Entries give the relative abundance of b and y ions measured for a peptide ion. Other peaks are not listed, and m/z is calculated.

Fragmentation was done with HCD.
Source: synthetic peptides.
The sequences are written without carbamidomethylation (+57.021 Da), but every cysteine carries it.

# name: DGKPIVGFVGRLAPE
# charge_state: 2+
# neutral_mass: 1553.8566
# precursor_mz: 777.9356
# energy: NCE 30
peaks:
MZ=148.060|INT=5 (y1)
MZ=245.113|INT=37 (y2)
MZ=301.151|INT=13 (b3)
MZ=316.150|INT=3 (y3)
MZ=398.203|INT=6 (b4)
MZ=511.287|INT=12 (b5)
MZ=563.822|INT=1 (b11++)
MZ=610.356|INT=14 (b6)
MZ=620.364|INT=2 (b12++)
MZ=627.864|INT=12 (y12++)
MZ=642.357|INT=12 (y6)
MZ=655.883|INT=13 (b13++)
MZ=667.377|INT=2 (b7)
MZ=691.911|INT=6 (y13++)
MZ=704.409|INT=3 (b14++)
MZ=720.422|INT=5 (y14++)
MZ=741.425|INT=10 (y7)
MZ=814.446|INT=2 (b8)
MZ=888.494|INT=9 (y8)
MZ=913.514|INT=1 (b9)
MZ=945.515|INT=62 (y9)
MZ=1044.584|INT=40 (y10)
MZ=1157.668|INT=10 (y11)
MZ=1254.720|INT=100 (y12)
MZ=1310.758|INT=12 (b13)

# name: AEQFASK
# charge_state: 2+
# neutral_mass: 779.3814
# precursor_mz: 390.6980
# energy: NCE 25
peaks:
MZ=147.113|INT=15 (y1)
MZ=201.087|INT=62 (b2)
MZ=234.145|INT=26 (y2)
MZ=290.658|INT=7 (y5++)
MZ=305.182|INT=26 (y3)
MZ=329.146|INT=10 (b3)
MZ=452.250|INT=44 (y4)
MZ=580.309|INT=100 (y5)
MZ=709.352|INT=28 (y6)

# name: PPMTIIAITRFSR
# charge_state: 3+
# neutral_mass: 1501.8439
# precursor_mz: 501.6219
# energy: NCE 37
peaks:
MZ=175.119|INT=29 (y1)
MZ=195.113|INT=2 (b2)
MZ=262.151|INT=2 (y2)
MZ=409.219|INT=3 (y3)
MZ=425.748|INT=7 (y7++)
MZ=482.290|INT=16 (y8++)
MZ=538.832|INT=19 (y9++)
MZ=540.285|INT=7 (b5)
MZ=589.356|INT=76 (y10++)
MZ=654.876|INT=70 (y11++)
MZ=666.368|INT=3 (y5)
MZ=703.403|INT=100 (y12++)
MZ=850.489|INT=7 (y7)
MZ=963.573|INT=9 (y8)

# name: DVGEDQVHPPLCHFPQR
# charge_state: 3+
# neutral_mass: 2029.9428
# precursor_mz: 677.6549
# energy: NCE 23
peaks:
MZ=215.103|INT=13 (b2)
MZ=272.124|INT=2 (b3)
MZ=400.230|INT=2 (y3)
MZ=401.167|INT=2 (b4)
MZ=576.293|INT=13 (y9++)
MZ=644.822|INT=9 (y10++)
MZ=694.356|INT=5 (y11++)
MZ=742.833|INT=2 (b13++)
MZ=743.321|INT=2 (b7)
MZ=758.385|INT=6 (y12++)
MZ=815.899|INT=19 (y13++)
MZ=880.420|INT=7 (y14++)
MZ=908.931|INT=100 (y15++)
MZ=1151.578|INT=3 (y9)